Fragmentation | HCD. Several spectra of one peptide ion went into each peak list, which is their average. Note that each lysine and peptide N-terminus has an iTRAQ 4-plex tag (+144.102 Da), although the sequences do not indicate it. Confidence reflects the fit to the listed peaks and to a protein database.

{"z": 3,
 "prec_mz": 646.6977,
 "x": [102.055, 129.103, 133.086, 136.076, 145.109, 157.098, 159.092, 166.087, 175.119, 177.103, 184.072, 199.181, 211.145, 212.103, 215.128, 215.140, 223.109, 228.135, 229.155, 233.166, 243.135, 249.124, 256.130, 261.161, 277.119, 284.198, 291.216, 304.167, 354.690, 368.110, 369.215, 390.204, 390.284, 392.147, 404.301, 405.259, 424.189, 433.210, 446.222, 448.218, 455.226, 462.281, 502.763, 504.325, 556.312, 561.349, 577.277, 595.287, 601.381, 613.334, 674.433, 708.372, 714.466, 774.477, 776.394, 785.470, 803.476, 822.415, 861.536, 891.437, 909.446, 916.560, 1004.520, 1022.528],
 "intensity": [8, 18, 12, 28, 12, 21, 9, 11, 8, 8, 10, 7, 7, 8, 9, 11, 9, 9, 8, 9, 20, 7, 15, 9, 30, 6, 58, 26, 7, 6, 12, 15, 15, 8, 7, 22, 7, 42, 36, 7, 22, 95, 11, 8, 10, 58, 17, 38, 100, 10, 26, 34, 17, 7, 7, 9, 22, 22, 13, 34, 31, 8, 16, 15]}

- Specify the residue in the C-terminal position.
  K, lysine.

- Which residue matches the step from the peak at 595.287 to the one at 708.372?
  The separation is 113.085, consistent with leucine or isoleucine (L/I) at residue mass 113.084.

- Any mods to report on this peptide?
  None to report.

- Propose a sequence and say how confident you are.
    DTSFINSLIEIVGNK (prob. 0.99)

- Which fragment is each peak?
  462.281: y3; 291.216: y1; 561.349: y4; 595.287: b4; 708.372: b5; 891.437: b7-H2O; 909.446: b7; 674.433: y5; 405.259: y2; 803.476: y6; 822.415: b6; 157.098: internal VG; 243.135: internal IE; 129.103: internal VG-CO; 577.277: b4-H2O; 1004.520: b8-H2O; 1022.528: b8; 145.109: whole tag; 215.140: internal IE-CO; 261.161: internal FI; 785.470: y6-H2O; 233.166: internal FI-CO; 228.135: internal IN; 102.055: immonium E; 916.560: y7; 448.218: b3

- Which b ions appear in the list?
  b3, b4, b5, b6, b7 and b8.